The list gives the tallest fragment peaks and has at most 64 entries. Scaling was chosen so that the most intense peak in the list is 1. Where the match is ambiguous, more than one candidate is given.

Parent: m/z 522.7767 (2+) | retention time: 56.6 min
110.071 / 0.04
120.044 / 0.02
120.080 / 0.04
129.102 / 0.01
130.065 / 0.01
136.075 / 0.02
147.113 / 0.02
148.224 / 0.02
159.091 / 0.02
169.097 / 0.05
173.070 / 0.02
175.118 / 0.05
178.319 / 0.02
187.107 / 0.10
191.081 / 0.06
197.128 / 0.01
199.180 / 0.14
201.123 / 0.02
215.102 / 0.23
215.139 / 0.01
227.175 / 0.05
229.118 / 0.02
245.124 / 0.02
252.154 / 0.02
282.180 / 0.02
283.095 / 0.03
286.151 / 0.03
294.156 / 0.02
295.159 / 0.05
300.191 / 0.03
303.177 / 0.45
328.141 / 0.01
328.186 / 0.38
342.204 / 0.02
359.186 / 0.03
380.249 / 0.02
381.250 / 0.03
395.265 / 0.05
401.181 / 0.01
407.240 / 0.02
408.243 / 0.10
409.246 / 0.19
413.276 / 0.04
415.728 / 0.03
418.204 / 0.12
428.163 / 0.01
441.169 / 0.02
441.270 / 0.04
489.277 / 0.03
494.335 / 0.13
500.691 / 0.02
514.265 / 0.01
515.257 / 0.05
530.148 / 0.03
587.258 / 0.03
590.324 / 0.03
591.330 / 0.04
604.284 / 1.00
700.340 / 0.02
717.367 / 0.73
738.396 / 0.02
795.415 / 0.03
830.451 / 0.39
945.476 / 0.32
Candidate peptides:
  VDIIWDQR - near certain, 99%
Mods: none
Chemical formula: C47H73N13O14
Calculated mass: 1043.5400 Da
Error: -1.1 ppm
Backbone bonds with an ion: 7 of 7
Observed mass: 1043.539 Da
Residues the ladder does not order: none
Annotated peaks: y1 at 175.118; y2 at 303.177; y3 at 418.204; y4 at 604.284; y5 at 717.367; y5^2+ at 359.186; y6 at 830.451; y6^2+ at 415.728; y7 at 945.476; b2 at 215.102; b3 at 328.186; b4 at 441.270; y2-NH3 at 286.151; y3-NH3 at 401.181; y4-NH3 at 587.258; y5-NH3 at 700.340; a2 at 187.107; a3 at 300.191; a4 at 413.276; parent-NH3^2+ at 514.265; int(II-CO) at 199.180; int(DI-CO) at 201.123; int(II) at 227.175; int(DI) at 229.118; int(DII) at 342.204; immonium W at 159.091

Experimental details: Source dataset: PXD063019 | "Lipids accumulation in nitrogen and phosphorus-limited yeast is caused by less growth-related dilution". The study's record names Yarrowia lipolytica and Rhodotorula toruloides. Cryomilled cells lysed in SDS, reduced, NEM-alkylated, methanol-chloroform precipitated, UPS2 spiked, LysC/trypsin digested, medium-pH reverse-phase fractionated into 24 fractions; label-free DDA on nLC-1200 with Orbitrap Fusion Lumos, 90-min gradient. Recorded for this sample: strain: IFO0880; material: cells; method: label-free data-dependent acquisition, Orbitrap Fusion Lumos. Protein cleavage by trypsin. Peptides were fragmented with HCD.